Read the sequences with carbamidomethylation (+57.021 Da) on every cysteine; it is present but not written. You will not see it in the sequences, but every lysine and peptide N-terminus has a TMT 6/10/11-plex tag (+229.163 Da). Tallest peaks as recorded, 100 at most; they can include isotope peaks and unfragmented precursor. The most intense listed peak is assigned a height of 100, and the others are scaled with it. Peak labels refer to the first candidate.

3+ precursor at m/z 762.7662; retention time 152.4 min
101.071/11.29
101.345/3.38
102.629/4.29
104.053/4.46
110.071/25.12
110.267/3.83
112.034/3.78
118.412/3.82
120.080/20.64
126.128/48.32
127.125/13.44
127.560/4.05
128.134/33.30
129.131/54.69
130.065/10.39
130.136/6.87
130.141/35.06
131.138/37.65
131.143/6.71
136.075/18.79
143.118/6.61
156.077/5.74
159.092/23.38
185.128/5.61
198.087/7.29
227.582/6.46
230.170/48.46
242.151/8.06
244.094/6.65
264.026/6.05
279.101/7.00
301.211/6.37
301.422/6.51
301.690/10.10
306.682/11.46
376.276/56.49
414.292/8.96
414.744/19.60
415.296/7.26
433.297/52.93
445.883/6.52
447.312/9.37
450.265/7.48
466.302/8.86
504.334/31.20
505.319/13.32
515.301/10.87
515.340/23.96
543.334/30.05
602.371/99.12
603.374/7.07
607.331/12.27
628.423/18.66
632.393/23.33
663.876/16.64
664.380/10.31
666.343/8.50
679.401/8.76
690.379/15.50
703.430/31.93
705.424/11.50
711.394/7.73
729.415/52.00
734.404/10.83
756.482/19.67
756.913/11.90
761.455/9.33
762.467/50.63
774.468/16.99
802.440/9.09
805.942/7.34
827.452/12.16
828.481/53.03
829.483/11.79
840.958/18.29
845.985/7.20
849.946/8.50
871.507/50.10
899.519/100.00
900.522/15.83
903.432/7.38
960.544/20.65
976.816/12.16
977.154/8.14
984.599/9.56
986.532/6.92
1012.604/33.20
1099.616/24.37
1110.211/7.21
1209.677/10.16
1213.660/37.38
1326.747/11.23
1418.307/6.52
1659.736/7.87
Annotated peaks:
376.276	y1
433.297	y2
504.334	y3
632.393	y4
703.430	y5
774.468	y6
960.544	y7
301.211	b1
414.292	b2
515.340	b3
628.423	b4
756.482	b5
871.507	b6
984.599	b7
1099.616	b8
1213.660	b9
1326.747	b10
101.071	imm. Q
159.092	imm. W
230.170	intact tag
126.128	tag reporter
127.125	tag reporter
128.134	tag reporter
129.131	tag reporter
130.136	tag reporter
130.141	tag reporter
131.138	tag reporter
131.143	tag reporter
Sequences that fit:
1) ALTLQDLDNIWAAQAGK (very high)
Precursor error: -0.8 ppm
Matched intensity: 44%
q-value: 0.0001
Species: Felis catus
Stretches of unproven order: none

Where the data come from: The biological material was derived from Felis catus. The protease used was trypsin. Analysis was carried out on Orbitrap Fusion Lumos.